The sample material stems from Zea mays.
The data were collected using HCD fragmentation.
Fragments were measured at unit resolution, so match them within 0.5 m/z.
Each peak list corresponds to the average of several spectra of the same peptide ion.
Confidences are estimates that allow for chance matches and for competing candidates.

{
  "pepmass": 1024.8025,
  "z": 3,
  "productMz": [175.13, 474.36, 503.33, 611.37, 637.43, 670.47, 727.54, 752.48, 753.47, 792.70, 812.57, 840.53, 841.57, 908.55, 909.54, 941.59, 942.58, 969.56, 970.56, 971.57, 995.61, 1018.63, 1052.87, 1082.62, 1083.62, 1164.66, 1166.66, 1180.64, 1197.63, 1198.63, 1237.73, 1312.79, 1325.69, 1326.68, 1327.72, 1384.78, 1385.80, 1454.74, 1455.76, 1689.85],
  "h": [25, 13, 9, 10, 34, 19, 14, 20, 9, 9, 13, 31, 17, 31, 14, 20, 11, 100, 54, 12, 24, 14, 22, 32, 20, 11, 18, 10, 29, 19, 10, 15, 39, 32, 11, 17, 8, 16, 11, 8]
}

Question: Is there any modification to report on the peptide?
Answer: No, there is none to report.

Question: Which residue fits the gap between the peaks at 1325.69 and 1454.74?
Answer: Observed 129.05, residue mass 129.04, matched to glutamate (E).

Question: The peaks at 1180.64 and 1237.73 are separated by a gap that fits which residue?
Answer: The interval measures 57.09 and matches glycine (G), residue mass 57.02.

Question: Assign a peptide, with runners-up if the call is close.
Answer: DRAQAQGLEPNGFSFEGADSSGVDYALDR
Probability: 0.99
Could also be: none

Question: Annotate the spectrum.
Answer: 175.13 = y1, 474.36 = y4, 637.43 = y5, 670.47 = b6, 727.54 = b7 or b14-H2O(2+), 752.48 = y6, 753.47 = y6+i, 792.70 = y15-H2O(2+), 812.57 = a8, 840.53 = b8, 841.57 = b8+i, 908.55 = y8, 909.54 = y8+i, 941.59 = a9, 969.56 = b9, 970.56 = b9+i, 995.61 = y9, 1052.87 = y20(2+), 1082.62 = y10, 1083.62 = y10+i, 1164.66 = y22-H2O(2+), 1180.64 = b11, 1197.63 = y11, 1198.63 = y11+i, 1237.73 = b12, 1325.69 = y13, 1326.68 = y13+i, 1384.78 = b13, 1385.80 = b13+i, 1454.74 = y14, 1455.76 = y14+i

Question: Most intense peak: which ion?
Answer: At m/z 969.56 the ion is b9, which denotes the first 9 residues (DRAQAQGLE), charge 1+.

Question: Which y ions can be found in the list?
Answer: y1, y4, y5, y6, y8, y9, y10, y11, y13, y14 and y20.

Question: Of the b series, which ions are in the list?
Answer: b6, b8, b9, b11, b12 and b13.

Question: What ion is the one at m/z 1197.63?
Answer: mz=1197.63; ion=y11; description=the last 11 residues (DSSGVDYALDR), charge 1+